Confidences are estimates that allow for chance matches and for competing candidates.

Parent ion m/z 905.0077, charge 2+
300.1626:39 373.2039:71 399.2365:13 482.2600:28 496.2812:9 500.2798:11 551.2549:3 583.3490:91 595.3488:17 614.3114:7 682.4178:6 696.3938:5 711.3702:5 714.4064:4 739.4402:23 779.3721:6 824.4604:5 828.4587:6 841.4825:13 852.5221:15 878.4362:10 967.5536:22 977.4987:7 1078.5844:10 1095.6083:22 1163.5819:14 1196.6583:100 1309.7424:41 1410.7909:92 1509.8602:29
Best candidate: DAIVTITQDLGVPLPEK
ID confidence: firm
Modifications: none
Chemical formula: C81H137N19O27
Precursor mass error: +4.3 ppm
Matched intensity: 72%
Protein match: Protein TAB2 homolog, chloroplastic (ATAB2, Q9SFB3)
Observed mass: 1808.001 Da
Residues the ladder does not order: D1-I3, P13-K17
Peak labels: 583.35 -> y5; 682.42 -> y6; 739.44 -> y7; 852.52 -> y8; 967.55 -> y9; 1095.61 -> y10; 1196.66 -> y11; 1309.74 -> y12; 1410.79 -> y13; 1509.86 -> y14; 500.28 -> b5; 714.41 -> b7; 1078.58 -> y10-NH3; 482.26 -> b5-H2O; 595.35 -> b6-H2O; 696.39 -> b7-H2O; 824.46 -> b8-H2O

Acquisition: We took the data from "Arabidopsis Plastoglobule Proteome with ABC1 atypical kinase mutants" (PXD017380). Derived from Arabidopsis thaliana. Protein cleavage by trypsin. Acquisition instrument: Q Exactive.